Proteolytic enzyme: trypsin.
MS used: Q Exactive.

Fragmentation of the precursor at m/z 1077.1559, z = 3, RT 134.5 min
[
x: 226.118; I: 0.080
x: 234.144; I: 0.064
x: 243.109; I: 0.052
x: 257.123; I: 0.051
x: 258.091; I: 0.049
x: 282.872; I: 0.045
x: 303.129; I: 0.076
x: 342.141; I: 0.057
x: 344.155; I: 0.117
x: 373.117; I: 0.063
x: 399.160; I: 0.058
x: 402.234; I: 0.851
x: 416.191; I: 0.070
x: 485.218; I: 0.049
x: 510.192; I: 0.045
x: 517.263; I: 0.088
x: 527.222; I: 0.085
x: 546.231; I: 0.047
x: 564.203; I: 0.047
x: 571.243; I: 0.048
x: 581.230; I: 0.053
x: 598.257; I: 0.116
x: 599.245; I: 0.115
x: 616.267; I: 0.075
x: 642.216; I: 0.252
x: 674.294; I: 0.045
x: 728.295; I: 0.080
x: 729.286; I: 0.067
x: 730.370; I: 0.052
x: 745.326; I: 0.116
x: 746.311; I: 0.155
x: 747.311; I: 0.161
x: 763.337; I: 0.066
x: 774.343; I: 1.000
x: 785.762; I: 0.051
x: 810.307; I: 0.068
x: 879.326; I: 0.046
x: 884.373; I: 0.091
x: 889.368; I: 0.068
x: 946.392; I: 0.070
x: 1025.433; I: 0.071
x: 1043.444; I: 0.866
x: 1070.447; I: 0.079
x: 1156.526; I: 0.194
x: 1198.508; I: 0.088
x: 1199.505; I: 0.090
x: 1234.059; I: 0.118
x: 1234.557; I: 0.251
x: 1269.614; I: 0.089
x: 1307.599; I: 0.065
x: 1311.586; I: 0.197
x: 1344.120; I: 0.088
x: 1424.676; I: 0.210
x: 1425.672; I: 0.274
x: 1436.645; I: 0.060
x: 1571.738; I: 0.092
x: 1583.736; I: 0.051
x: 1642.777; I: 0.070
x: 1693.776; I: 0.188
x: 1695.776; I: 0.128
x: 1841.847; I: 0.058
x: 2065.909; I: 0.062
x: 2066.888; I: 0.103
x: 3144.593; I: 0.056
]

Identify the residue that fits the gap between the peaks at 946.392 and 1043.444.
It works out to 97.052, which fits proline (P) (residue mass 97.053).

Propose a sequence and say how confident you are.
SNTGGQAFPQC[Carbamidomethyl]VFDHWQILPGDPC[Carbamidomethyl]DPASK, probability 99%

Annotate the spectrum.
774.343: y7; 1043.444: y10; 402.234: y4; 642.216: int. PGDPC[Carbamidomethyl]D; 1234.557: y21^2+ iso1; 1156.526: y11; 747.311: int. PQC[Carbamidomethyl]VFD; 746.311: b8-NH3; 1234.059: y21^2+; 344.155: int. TGGQ; 598.257: b7-H2O; 745.326: b8-H2O; 599.245: b7-NH3; 1269.614: y12; 517.263: y5; 527.222: b6-H2O; 226.118: int. PQ; 303.129: b3; 616.267: b7; 1025.433: y10-H2O; 946.392: y9; 889.368: y8; 763.337: b8; 1307.599: y22^2+; 234.144: y2; 373.117: int. DPC[Carbamidomethyl]; 399.160: b5-H2O; 342.141: b4-H2O; 243.109: int. GGQ; 1583.736: y14; 257.123: int. GQA; 258.091: int. PC[Carbamidomethyl]; 485.218: int. PQC[Carbamidomethyl]V

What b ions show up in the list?
b3, b7 and b8.